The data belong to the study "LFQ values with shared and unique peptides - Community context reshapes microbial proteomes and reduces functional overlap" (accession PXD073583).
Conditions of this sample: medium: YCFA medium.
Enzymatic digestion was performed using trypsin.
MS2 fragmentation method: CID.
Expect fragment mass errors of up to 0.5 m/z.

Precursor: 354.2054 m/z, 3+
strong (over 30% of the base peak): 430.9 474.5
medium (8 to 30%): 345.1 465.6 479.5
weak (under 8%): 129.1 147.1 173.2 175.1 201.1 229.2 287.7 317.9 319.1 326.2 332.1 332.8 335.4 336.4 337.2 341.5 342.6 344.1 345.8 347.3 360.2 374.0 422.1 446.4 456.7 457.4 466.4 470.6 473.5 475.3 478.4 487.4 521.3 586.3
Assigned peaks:
y3 +TVK 347.3
y6++ +DKV 345.1
y7++ +G 374.0
y8++ +N 430.9
y9++ +S 474.5
b2 +LS 201.1
a2 173.2
y9-H2O++ or y9-NH3++ 465.6
Rank 1: LSNGDKVTVK
P(correct): 99%
Next best: none
Formula: C45H81N13O16
Monoisotopic mass: 1059.5924 Da
Error: +1.8 ppm
Cleavages seen: 5 of 9
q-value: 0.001
From protein: Zinc-ribbon domain-containing protein (SAMN02745229_03081, A0A1M6B3I8)
Protein positions: 186-195
Taxon: Butyrivibrio fibrisolvens
Observed mass: 1059.594 Da
Residues whose order the peaks leave open: D5-V7, T8-K10